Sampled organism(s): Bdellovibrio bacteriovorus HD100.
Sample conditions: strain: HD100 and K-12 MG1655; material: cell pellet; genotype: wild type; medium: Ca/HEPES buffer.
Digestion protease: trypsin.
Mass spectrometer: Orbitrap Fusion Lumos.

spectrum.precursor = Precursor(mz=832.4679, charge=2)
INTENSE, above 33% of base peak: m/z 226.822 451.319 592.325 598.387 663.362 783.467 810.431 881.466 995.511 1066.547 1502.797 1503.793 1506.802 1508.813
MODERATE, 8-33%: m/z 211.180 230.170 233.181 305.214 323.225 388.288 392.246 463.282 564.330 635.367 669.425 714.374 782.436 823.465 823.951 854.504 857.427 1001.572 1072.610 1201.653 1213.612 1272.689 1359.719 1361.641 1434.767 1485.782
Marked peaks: y1 451.319 | y2 598.387 | y3 669.425 | y4 783.467 | y5 854.504 | y6 1001.572 | y7 1072.610 | y8 1201.653 | y9 1272.689 | b1 392.246 | b2 463.282 | b3 592.325 | b4 663.362 | b5 810.431 | b6 881.466 | b7 995.511 | b8 1066.547 | b9 1213.612 | a3 564.330 | a4 635.367 | a5 782.436 | precursor-18^2 823.465 | precursor-17^2 823.951 | whole tag 305.214
Best hit: (+304.21)-SAEAFANAFK(+304.21) (99%)
Modifications: a TMTpro tag on the N-terminus and a TMTpro tag on K10
Chemical formula: C64[13C]14H120N14[15N]4O21
Precursor error: -0.8 ppm
Share of listed intensity explained: 61%
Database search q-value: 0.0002
From protein: Chemotaxis protein (B9G79_06760, A0A1Z3N797)
Protein positions: 49-58
Protein's organism: Bdellovibrio bacteriovorus
Precursor neutral mass: 1662.921 Da
Order taken from the database: none